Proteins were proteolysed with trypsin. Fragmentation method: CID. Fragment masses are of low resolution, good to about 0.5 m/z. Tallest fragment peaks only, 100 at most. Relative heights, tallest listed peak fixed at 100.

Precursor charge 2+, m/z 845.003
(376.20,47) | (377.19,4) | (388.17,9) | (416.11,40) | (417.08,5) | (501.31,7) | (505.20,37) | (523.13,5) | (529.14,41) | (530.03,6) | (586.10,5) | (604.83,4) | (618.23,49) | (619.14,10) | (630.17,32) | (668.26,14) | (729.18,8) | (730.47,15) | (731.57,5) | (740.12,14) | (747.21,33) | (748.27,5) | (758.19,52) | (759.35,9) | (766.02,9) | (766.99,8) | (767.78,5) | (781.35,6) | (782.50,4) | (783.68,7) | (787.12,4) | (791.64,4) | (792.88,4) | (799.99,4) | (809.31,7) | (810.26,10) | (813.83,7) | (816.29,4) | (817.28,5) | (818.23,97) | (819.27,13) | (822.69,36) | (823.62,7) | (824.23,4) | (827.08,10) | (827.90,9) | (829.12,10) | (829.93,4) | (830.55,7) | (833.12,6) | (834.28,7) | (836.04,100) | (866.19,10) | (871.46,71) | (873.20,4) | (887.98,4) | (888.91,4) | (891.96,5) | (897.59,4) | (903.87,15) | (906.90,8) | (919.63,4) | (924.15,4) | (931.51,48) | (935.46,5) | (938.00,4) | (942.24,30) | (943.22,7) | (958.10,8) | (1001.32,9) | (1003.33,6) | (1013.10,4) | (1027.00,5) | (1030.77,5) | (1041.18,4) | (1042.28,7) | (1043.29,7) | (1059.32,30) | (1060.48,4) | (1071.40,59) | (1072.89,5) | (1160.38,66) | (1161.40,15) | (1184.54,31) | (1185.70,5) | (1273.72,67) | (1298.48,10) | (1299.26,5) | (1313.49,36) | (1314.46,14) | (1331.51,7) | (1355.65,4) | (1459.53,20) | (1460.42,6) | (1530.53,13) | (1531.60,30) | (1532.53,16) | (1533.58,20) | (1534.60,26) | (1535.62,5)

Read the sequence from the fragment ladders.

In neutral form, the 2+ precursor at m/z 845.003 has a mass of 1687.991 Da.

y ions: C-terminus first, starting mass water plus a proton (19.018):
y1 376.20: +357.18 = K(+229.16)
y2 505.20: +129.00 = E
y3 618.23: +113.03 = L/I
y4 747.21: +128.98 = E
y5 818.23: +71.02 = A
y6 931.51: +113.28 = L/I
y7 1059.32: +127.81 = Q
y8 1160.38: +101.06 = T
y9 1273.72: +113.34 = L/I
Step from the final y ion to the whole peptide (MH+): 415.28 = W with the terminal +229.16

b series, N-terminal end first, starting from the mass of a proton (1.007):
b1 416.11: +415.10 = W with the terminal +229.16
b2 529.14: +113.03 = L/I
b3 630.17: +101.03 = T
b4 758.19: +128.02 = Q
b5 871.46: +113.27 = L/I
b6 942.24: +70.78 = A
b7 1071.40: +129.16 = E
b8 1184.54: +113.14 = L/I
b9 1313.49: +128.95 = E
Step from the final b ion to the whole peptide (MH+ - H2O): 357.50 = K(+229.16)

Sequence matched: (+229.16)-WLTQIAELEK(+229.16) (theoretical mass 1687.991 Da). Telling L from I takes more than these masses.

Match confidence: confident
Annotated peaks: 376.20 [y1]; 377.19 [y1 isotope]; 388.17 [a1]; 416.11 [b1]; 417.08 [b1 isotope]; 505.20 [y2]; 529.14 [b2]; 530.03 [b2 isotope]; 618.23 [y3]; 619.14 [y3 isotope]; 630.17 [b3]; 729.18 [y4-H2O]; 740.12 [b4-H2O]; 747.21 [y4]; 748.27 [y4 isotope]; 758.19 [b4]; 759.35 [b4 isotope]; 818.23 [y5]; 819.27 [y5 isotope]; 836.04 [precursor-H2O^2+]; 871.46 [b5]; 931.51 [y6]; 942.24 [b6]; 943.22 [b6 isotope]; 1059.32 [y7]; 1060.48 [y7 isotope]; 1071.40 [b7]; 1160.38 [y8]; 1161.40 [y8 isotope]; 1184.54 [b8]; 1185.70 [b8 isotope]; 1273.72 [y9]; 1313.49 [b9]; 1314.46 [b9 isotope]